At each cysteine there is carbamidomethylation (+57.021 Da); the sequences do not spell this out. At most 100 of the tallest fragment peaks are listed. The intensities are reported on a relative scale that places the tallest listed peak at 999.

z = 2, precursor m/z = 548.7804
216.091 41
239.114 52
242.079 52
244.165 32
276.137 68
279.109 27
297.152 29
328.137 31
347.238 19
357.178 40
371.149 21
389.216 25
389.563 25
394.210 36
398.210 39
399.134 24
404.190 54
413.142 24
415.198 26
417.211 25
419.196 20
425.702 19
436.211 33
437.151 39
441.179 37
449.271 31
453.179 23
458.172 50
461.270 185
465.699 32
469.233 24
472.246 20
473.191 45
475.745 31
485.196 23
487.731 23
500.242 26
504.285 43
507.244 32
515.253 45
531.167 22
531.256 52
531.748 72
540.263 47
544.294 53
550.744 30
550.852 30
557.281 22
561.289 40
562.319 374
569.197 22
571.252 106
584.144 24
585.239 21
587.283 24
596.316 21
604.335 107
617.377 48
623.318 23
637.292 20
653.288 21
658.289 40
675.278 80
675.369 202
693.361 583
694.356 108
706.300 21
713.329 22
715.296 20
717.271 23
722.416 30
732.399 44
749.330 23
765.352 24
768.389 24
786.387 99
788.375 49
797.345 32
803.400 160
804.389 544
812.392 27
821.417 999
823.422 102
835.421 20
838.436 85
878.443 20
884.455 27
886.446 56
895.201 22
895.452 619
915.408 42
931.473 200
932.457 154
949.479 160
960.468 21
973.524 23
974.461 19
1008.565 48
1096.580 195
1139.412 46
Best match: FQQMTNLSK
Confidence: 0.99
Could also be: none
PTMs: none | Intensity explained: 46% | Bonds covered: 5 of 8 | Organism: Flavobacterium johnsoniae | Order not fixed by the main ion series: N6-K9
Interpreted peaks: 276.137 [b2], 404.190 [b3], 461.270 [y4], 540.263 [parent-NH3++], 562.319 [y5], 693.361 [y6], 803.400 [y7-H2O], 804.389 [y7-NH3], 821.417 [y7], 931.473 [y8-H2O], 932.457 [y8-NH3], 949.479 [y8]

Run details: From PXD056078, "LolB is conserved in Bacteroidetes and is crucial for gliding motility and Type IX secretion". The sample was sourced from Flavobacterium johnsoniae. Proteins were subjected to digestion with trypsin. Spectrometer: timsTOF Pro.